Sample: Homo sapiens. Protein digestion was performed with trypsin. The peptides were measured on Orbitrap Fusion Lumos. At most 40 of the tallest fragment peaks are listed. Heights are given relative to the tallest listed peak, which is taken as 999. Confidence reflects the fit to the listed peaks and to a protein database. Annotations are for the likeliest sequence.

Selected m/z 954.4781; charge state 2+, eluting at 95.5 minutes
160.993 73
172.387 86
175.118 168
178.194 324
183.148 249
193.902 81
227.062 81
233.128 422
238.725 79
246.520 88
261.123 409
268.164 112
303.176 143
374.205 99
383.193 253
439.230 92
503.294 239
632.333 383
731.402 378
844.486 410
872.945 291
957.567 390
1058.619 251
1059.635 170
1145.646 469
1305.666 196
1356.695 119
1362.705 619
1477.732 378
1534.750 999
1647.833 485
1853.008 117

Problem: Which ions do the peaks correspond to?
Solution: y1 (175.118); y2 (303.176); y4 (503.294); y5 (632.333); y6 (731.402); y7 (844.486); y8 (957.567); y9 (1058.619); y10 (1145.646); y11 (1305.666); y12 (1362.705); y13 (1477.732); y14 (1534.750); y15 (1647.833); y16++ (872.945); b2 (261.123); b3 (374.205); a2 (233.128); int. PLG (268.164); int. PLGD (383.193)

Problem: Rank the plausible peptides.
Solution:
1. YPLGDGC(+57.02)STLLVETVQR - secure, 99%

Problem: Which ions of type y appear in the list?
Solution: y1, y2, y4, y5, y6, y7, y8, y9, y10, y11, y12, y13, y14, y15 and y16.

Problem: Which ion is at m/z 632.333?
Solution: m/z 632.333 is y5: the last 5 residues (ETVQR), charge 1+.

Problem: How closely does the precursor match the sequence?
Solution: Since the calculated m/z is 954.4802, the error works out to -2.2 ppm.

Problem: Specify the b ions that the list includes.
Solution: b2 and b3.